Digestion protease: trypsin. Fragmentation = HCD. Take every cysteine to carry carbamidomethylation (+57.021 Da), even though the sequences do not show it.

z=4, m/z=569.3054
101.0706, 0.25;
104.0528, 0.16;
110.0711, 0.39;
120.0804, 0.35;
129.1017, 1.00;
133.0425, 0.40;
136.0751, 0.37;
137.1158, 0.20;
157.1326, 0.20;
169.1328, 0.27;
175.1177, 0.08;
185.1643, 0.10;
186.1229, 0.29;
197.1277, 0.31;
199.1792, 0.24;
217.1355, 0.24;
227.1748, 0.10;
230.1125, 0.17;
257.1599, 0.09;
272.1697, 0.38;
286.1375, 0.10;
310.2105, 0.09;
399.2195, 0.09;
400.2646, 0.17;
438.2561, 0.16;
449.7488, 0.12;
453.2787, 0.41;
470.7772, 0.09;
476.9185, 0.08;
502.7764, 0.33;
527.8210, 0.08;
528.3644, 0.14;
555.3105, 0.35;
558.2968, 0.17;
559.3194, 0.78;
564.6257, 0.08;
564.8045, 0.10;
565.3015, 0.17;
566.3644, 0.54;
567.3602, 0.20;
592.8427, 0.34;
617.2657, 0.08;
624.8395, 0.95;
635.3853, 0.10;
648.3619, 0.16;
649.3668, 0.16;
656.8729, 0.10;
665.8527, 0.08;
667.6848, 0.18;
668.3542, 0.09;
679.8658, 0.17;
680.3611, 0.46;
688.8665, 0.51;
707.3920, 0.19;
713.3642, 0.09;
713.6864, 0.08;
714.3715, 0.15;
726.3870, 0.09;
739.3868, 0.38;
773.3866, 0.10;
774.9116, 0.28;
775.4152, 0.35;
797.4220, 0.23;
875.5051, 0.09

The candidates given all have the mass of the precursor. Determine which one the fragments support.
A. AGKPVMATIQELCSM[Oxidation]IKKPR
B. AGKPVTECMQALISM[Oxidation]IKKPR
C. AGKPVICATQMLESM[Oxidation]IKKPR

Answer: C

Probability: 0.99
Explained peaks:
* 624.8395 = y10^2
* 559.3194 = y9^2
* 566.3644 = b6
* 688.8665 = y11^2
* 680.3611 = y11-NH3^2
* 453.2787 = b5
* 133.0425 = imm C(cam)
* 739.3868 = y12^2
* 272.1697 = y2
* 120.0804 = b3-H2O^2
* 775.4152 = y13^2 isotope
* 592.8427 = y10-CH4SO^2
* 502.7764 = y8^2
* 197.1277 = internal-PV
* 186.1229 = internal-GK
* 774.9116 = y13^2
* 169.1328 = internal-PV-CO
* 101.0706 = a2
* 797.4220 = b8
* 707.3920 = y12-CH4SO^2
* 400.2646 = y3
* 230.1125 = internal-TQ
* 679.8658 = y11-H2O^2
* 438.2561 = y7^2
* 104.0528 = imm M
* 528.3644 = y4
* 449.7488 = b9^2
* 564.8045 = precursor-H2O^4
* 656.8729 = y11-CH4SO^2
* 726.3870 = b7
* 399.2195 = b8^2
* 875.5051 = y7
* 310.2105 = internal-PVI
* 668.3542 = b18^3
* 470.7772 = y8-CH4SO^2
* 257.1599 = b3
* 175.1177 = y1